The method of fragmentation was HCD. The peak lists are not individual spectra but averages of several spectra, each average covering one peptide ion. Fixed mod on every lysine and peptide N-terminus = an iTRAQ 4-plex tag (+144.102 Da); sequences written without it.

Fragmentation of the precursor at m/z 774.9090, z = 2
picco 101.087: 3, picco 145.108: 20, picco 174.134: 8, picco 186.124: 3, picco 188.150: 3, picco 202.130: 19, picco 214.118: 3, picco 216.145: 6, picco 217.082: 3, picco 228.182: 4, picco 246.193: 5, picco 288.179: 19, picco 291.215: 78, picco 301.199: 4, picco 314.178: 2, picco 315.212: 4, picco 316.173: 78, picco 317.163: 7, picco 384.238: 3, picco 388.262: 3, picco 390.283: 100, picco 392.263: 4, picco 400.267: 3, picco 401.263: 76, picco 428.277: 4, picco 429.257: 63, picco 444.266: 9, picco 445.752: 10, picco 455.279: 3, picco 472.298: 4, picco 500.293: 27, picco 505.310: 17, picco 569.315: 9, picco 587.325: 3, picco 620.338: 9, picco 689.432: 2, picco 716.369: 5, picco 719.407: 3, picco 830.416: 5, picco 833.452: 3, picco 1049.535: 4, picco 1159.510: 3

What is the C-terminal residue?
Lysine, written K.

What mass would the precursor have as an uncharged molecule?
(m/z − 1.00728) × 2 = 1547.803 Da.

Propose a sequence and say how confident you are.
GNLASENVDDVK
Estimated confidence: firm

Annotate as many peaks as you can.
145.108  whole tag
174.134  a1
186.124  internal-NV-CO
202.130  b1
214.118  internal-NV
217.082  internal-SE
288.179  a2
291.215  y1
316.173  b2
390.283  y2
401.263  a3
429.257  b3
472.298  a4
500.293  b4
505.310  y3
569.315  b5-H2O
587.325  b5
620.338  y4
716.369  b6
719.407  y5
830.416  b7
833.452  y6
1049.535  y8

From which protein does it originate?
Endoplasmin homolog (HSP90-7, Q9STX5), residues 650 to 661.

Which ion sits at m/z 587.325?
The peak at m/z 587.325 comes from b5, that is, the first 5 residues (GNLAS), charge 1+.